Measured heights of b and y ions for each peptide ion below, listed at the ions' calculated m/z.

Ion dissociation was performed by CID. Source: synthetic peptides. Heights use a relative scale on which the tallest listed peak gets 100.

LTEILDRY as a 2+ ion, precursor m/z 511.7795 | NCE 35
182.081; 11% [y1]
215.139; 30% [b2]
283.650; 2% [y4++]
338.182; 12% [y2]
340.192; 1% [y5++]
344.182; 19% [b3]
404.714; 6% [y6++]
421.243; 16% [b7++]
453.209; 57% [y3]
455.237; 6% [y7++]
457.266; 32% [b4]
566.293; 79% [y4]
570.350; 23% [b5]
679.377; 45% [y5]
685.377; 5% [b6]
808.420; 100% [y6]
841.478; 38% [b7]
909.468; 9% [y7]

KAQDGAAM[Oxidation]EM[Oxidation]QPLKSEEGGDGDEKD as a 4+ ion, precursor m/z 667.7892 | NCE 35
200.139; 1% [b2]
222.116; 2% [b4++]
262.140; 6% [y2]
282.119; 3% [y5++]
286.145; 3% [b6++]
328.198; 9% [b3]
339.632; 8% [y6++]
368.143; 10% [y7++]
391.182; 17% [y3]
395.182; 13% [b8++]
396.654; 7% [y8++]
422.509; 3% [y12+++]
443.225; 13% [b4]
459.703; 10% [b9++]
460.204; 10% [y13+++]
461.175; 38% [y9++]
492.555; 31% [y14+++]
500.246; 12% [b5]
506.209; 33% [y4]
511.246; 17% [b14+++]
533.221; 55% [b10++]
535.241; 22% [y15+++]
540.257; 21% [b15+++]
563.231; 30% [y5]
571.283; 31% [b6]
583.271; 11% [b16+++]
584.253; 33% [y16+++]
597.250; 56% [b11++]
626.285; 68% [b17+++]
627.267; 17% [y17+++]
633.260; 21% [y12++]
642.321; 44% [b7]
645.776; 89% [b12++]
676.279; 8% [y18+++]
678.258; 13% [y6]
689.802; 7% [y13++]
699.958; 22% [y19+++]
702.318; 56% [b13++]
702.642; 56% [b20+++]
721.649; 28% [b21+++]
723.637; 4% [y20+++]
735.279; 32% [y7]
738.328; 100% [y14++]
742.644; 10% [y21+++]
759.991; 8% [b22+++]
766.366; 38% [b14++]
789.356; 23% [b8]
792.301; 56% [y8]
802.358; 68% [y15++]
803.006; 68% [b23+++]
809.882; 24% [b15++]
823.672; 10% [y23+++]
845.704; 66% [b24+++]
847.352; 20% [y24+++]
874.403; 92% [b16++]
875.875; 43% [y16++]
918.399; 16% [b9]
921.343; 59% [y9]
938.924; 23% [b17++]
940.397; 31% [y17++]
967.435; 25% [b18++]
995.946; 8% [b19++]
1013.914; 10% [y18++]
1049.433; 6% [y19++]
1050.386; 10% [y10]
1053.459; 10% [b20++]
1065.434; 9% [b10]
1084.952; 2% [y20++]
1113.462; 10% [y21++]
1137.418; 3% [y11]
1139.484; 1% [b22++]
1193.493; 7% [b11]
1204.005; 7% [b23++]
1403.629; 1% [b13]

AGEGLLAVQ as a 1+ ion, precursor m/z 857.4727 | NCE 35
246.145; 1% [y2]
258.108; 1% [b3]
315.130; 1% [b4]
317.182; 1% [y3]
428.214; 4% [b5]
430.266; 4% [y4]
541.298; 17% [b6]
543.350; 1% [y5]
600.372; 2% [y6]
612.335; 44% [b7]
711.404; 100% [b8]
729.414; 2% [y7]
786.436; 1% [y8]

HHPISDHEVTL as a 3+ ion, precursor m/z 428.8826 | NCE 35
132.102; 10% [y1]
138.066; 1% [b2++]
233.150; 20% [y2]
243.135; 4% [b4++]
275.125; 11% [b2]
286.651; 1% [b5++]
332.218; 1% [y3]
344.164; 4% [b6++]
357.177; 1% [y6++]
372.178; 2% [b3]
412.694; 3% [b7++]
457.235; 1% [y8++]
461.261; 1% [y4]
477.215; 16% [b8++]
485.262; 1% [b4]
505.761; 7% [y9++]
526.749; 62% [b9++]
572.294; 1% [b5]
574.291; 1% [y10++]
577.273; 100% [b10++]
598.320; 1% [y5]
687.321; 2% [b6]
713.346; 1% [y6]
800.378; 5% [y7]
824.380; 1% [b7]
953.422; 1% [b8]
1052.491; 1% [b9]

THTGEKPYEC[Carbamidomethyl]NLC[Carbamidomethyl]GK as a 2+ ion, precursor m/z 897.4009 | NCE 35
340.162; 7% [b3]
364.165; 18% [y3]
376.190; 2% [b7++]
397.183; 2% [b4]
477.249; 3% [y4]
522.218; 1% [y8++]
522.243; 1% [b9++]
526.226; 19% [b5]
591.292; 4% [y5]
654.321; 18% [b6]
699.313; 9% [y11++]
751.323; 29% [y6]
751.373; 29% [b7]
778.348; 38% [y13++]
880.365; 41% [y7]
914.437; 2% [b8]
1043.428; 13% [y8]
1043.479; 13% [b9]
1140.481; 100% [y9]
1203.510; 4% [b10]
1268.576; 17% [y10]
1317.553; 6% [b11]
1397.619; 5% [y11]
1430.637; 16% [b12]
1454.640; 22% [y12]
1555.688; 17% [y13]
1590.667; 1% [b13]

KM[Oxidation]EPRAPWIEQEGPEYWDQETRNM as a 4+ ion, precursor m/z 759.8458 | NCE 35
243.795; 1% [b6+++]
261.129; 1% [y4++]
264.101; 4% [y2]
276.138; 1% [b2]
276.146; 1% [b7+++]
338.173; 1% [b8+++]
365.189; 1% [b6++]
389.679; 1% [y6++]
405.180; 1% [b3]
420.202; 5% [y3]
447.193; 1% [y7++]
461.568; 1% [b11+++]
502.233; 1% [b4]
506.755; 2% [b8++]
521.250; 13% [y4]
523.589; 3% [b13+++]
540.232; 5% [y8++]
563.297; 2% [b9++]
621.764; 6% [y9++]
627.819; 4% [b10++]
650.293; 8% [y5]
653.309; 7% [b16+++]
658.334; 2% [b5]
686.285; 4% [y10++]
691.848; 5% [b11++]
715.335; 17% [b17+++]
729.371; 4% [b6]
734.812; 3% [y11++]
753.677; 1% [b18+++]
763.322; 1% [y12++]
778.351; 7% [y6]
784.880; 13% [b13++]
796.364; 7% [b19+++]
826.424; 2% [b7]
833.406; 5% [b14++]
839.378; 12% [b20+++]
845.717; 1% [y20+++]
873.060; 12% [b21+++]
878.068; 2% [y21+++]
891.873; 1% [y14++]
893.378; 13% [y7]
897.928; 36% [b15++]
921.082; 2% [y22+++]
925.094; 100% [b22+++]
970.094; 3% [y23+++]
979.459; 45% [b16++]
1012.503; 1% [b8]
1012.936; 1% [y16++]
1072.499; 10% [b17++]
1079.458; 5% [y8]
1125.587; 1% [b9]
1130.012; 7% [b18++]
1154.502; 1% [y18++]
1194.042; 2% [b19++]
1242.521; 1% [y9]
1254.630; 1% [b10]
1258.563; 1% [b20++]
1371.563; 1% [y10]
1468.616; 1% [y11]
1525.638; 1% [y12]

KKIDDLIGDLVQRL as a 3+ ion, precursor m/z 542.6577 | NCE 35
208.634; 1% [y3++]
243.158; 1% [b4++]
257.197; 1% [b2]
258.169; 4% [y4++]
288.203; 14% [y2]
300.671; 1% [b5++]
314.711; 7% [y5++]
357.213; 7% [b6++]
370.281; 3% [b3]
372.224; 3% [y6++]
400.735; 14% [y7++]
413.755; 73% [b7++]
416.262; 83% [y3]
442.266; 16% [b8++]
457.277; 15% [y8++]
485.308; 10% [b4]
499.779; 68% [b9++]
513.819; 3% [y9++]
515.330; 100% [y4]
556.322; 59% [b10++]
571.332; 2% [y10++]
600.335; 7% [b5]
605.856; 80% [b11++]
628.414; 25% [y5]
669.885; 20% [b12++]
685.388; 1% [y12++]
713.419; 31% [b6]
743.441; 21% [y6]
747.936; 24% [b13++]
749.435; 6% [y13++]
800.462; 79% [y7]
826.503; 24% [b7]
883.525; 6% [b8]
913.547; 3% [y8]
998.552; 12% [b9]
1026.631; 1% [y9]
1111.636; 2% [b10]
1141.658; 1% [y10]
1210.704; 1% [b11]

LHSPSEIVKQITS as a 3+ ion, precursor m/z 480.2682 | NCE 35
207.098; 7% [y2]
218.121; 1% [b4++]
251.150; 2% [b2]
320.182; 1% [y3]
326.158; 1% [b6++]
338.182; 4% [b3]
338.205; 4% [y6++]
382.701; 10% [b7++]
394.747; 6% [y7++]
432.235; 12% [b8++]
435.235; 2% [b4]
448.240; 4% [y4]
496.282; 2% [b9++]
502.785; 1% [y9++]
522.267; 1% [b5]
560.311; 4% [b10++]
576.335; 10% [y5]
594.827; 1% [y11++]
616.854; 38% [b11++]
651.310; 5% [b6]
663.357; 1% [y12++]
667.377; 100% [b12++]
675.404; 7% [y6]
764.394; 4% [b7]
788.488; 1% [y7]
863.462; 2% [b8]
991.557; 1% [b9]
1119.616; 1% [b10]

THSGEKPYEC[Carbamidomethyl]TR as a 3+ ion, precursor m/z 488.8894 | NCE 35
175.119; 5% [y1]
218.602; 1% [y3++]
239.114; 22% [b2]
276.167; 6% [y2]
283.124; 1% [y4++]
320.656; 3% [b6++]
326.146; 6% [b3]
364.655; 4% [y5++]
369.182; 3% [b7++]
383.167; 5% [b4]
413.182; 33% [y6++]
436.197; 10% [y3]
477.229; 100% [y7++]
512.210; 1% [b5]
515.235; 6% [b9++]
565.240; 3% [y4]
570.261; 13% [y9++]
595.251; 8% [b10++]
613.777; 26% [y10++]
640.305; 3% [b6]
645.775; 12% [b11++]
682.307; 2% [y11++]
728.303; 3% [y5]
737.358; 3% [b7]
825.356; 6% [y6]
900.421; 1% [b8]
953.451; 1% [y7]

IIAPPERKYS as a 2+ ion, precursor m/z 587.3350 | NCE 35
227.175; 12% [b2]
269.113; 2% [y2]
298.213; 8% [b3]
389.235; 1% [b7++]
390.206; 6% [y6++]
395.265; 3% [b4]
397.208; 1% [y3]
438.732; 81% [y7++]
453.282; 1% [b8++]
474.251; 100% [y8++]
492.318; 1% [b5]
530.793; 7% [y9++]
534.814; 29% [b9++]
553.309; 6% [y4]
621.361; 2% [b6]
682.352; 1% [y5]
777.462; 1% [b7]
779.405; 17% [y6]
876.457; 48% [y7]
905.557; 6% [b8]
947.495; 27% [y8]
1060.579; 1% [y9]
1068.620; 2% [b9]

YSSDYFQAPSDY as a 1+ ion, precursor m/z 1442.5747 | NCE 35
453.162; 2% [b4]
481.193; 15% [y4]
552.230; 10% [y5]
616.225; 3% [b5]
680.289; 9% [y6]
763.293; 19% [b6]
827.357; 8% [y7]
891.352; 21% [b7]
962.389; 100% [b8]
990.420; 4% [y8]
1059.442; 2% [b9]
1105.447; 1% [y9]
1146.474; 4% [b10]
1192.479; 3% [y10]
1261.501; 26% [b11]
1279.511; 1% [y11]

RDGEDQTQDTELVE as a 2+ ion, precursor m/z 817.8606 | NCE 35
247.129; 2% [y2]
272.135; 1% [b2]
329.157; 1% [b3]
360.213; 1% [y3]
401.670; 1% [b7++]
458.199; 2% [b4]
465.699; 1% [b8++]
489.255; 1% [y4]
523.213; 1% [b9++]
573.226; 4% [b5]
573.737; 4% [b10++]
590.303; 1% [y5]
638.258; 10% [b11++]
694.800; 48% [b12++]
701.285; 3% [b6]
705.330; 1% [y6]
744.334; 100% [b13++]
802.333; 1% [b7]
833.389; 1% [y7]
930.391; 6% [b8]
934.436; 2% [y8]
1045.418; 4% [b9]
1062.495; 1% [y9]
1146.466; 3% [b10]
1177.522; 1% [y10]
1275.508; 9% [b11]
1306.564; 1% [y11]
1363.586; 1% [y12]
1388.592; 12% [b12]
1478.613; 1% [y13]
1487.661; 1% [b13]